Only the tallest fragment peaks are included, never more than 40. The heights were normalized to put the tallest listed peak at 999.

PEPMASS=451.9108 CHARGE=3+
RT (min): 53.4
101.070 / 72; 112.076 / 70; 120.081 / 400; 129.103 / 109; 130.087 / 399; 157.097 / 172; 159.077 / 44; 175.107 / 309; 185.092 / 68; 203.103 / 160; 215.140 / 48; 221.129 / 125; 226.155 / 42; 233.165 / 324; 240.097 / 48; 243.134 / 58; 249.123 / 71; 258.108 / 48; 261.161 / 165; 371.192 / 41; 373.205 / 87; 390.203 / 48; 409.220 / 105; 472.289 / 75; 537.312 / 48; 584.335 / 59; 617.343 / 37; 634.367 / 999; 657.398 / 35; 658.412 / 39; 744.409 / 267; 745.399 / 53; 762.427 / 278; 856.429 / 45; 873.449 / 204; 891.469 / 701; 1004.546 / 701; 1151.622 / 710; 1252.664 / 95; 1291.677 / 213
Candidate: TTFLEQPKSFR
How sure: secure
Modified residues: none
Elemental formula: C62H96N16O18
Backbone bonds with an ion: 8 of 10
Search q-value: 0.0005
Protein: Tumor protein p53-inducible nuclear protein 1 (TP53INP1, Q96A56)
Position in protein: 180-190
Measured neutral mass: 1352.711 Da
Residues whose order the peaks leave open: S9-R11
Fragment assignments:
y3	409.220
y4	537.312
y5	634.367
y6	762.427
y7	891.469
y8	1004.546
y9	1151.622
y10	1252.664
b2	203.103
y5-NH3	617.343
y6-H2O	744.409
y6-NH3	745.399
y6-NH3^2	373.205
b2-H2O	185.092
a2	175.107
internal LE-CO	215.140
internal TF-CO	221.129
internal PK	226.155
internal FL-CO	233.165
internal EQ-H2O	240.097
internal LE	243.134
internal TF	249.123
internal EQ	258.108
internal FL	261.161
internal LEQ	371.192
internal FLE	390.203
imm(Q)	101.070
imm(F)	120.081

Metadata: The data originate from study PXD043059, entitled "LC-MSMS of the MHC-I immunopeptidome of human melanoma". The material is from Homo sapiens. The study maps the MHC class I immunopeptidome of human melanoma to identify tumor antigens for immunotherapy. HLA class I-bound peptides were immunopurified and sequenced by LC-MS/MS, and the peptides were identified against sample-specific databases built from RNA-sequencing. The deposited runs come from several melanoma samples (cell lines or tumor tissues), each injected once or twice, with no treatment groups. Recorded for this sample: extract: MHC class I immunoprecipitated peptides. There was no protease digestion in this experiment. Source instrument: orbitrap.